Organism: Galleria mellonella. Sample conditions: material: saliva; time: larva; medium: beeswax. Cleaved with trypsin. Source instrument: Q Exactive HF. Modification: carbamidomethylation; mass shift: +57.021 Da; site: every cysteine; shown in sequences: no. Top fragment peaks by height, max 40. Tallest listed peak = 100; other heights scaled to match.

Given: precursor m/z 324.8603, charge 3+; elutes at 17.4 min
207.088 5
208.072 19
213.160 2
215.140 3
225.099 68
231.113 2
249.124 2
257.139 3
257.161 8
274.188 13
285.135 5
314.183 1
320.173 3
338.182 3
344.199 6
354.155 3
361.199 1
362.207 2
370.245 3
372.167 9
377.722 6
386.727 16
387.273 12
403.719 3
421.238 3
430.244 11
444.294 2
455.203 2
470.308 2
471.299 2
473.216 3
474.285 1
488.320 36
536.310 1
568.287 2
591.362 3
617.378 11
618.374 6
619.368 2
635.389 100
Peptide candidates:
1. ISHFTLVR (prob. 99%)
Modifications: none; Calculated mass: 971.5553 Da; Explained intensity: 88%; Measured neutral mass: 971.559 Da; Order not fixed by the main ion series: V7-R8
Assigned peaks: internal SH-H2O 207.088, internal LV 213.160, internal TL 215.140, internal SH 225.099, internal FT-H2O 231.113, internal FT 249.124, internal HF-CO 257.139, y2-NH3 257.161, y2 274.188, internal HF 285.135, b3-H2O 320.173, b3 338.182, internal FTL-H2O 344.199, internal SHF-H2O 354.155, internal FTL 362.207, y3-NH3 370.245, internal SHF 372.167, y6-H2O^2 377.722, y6^2 386.727, y3 387.273, y7-H2O^2 421.238, y7^2 430.244, y4-H2O 470.308, internal SHFT 473.216, y4 488.320, b5-H2O 568.287, y5-H2O 617.378, y5 635.389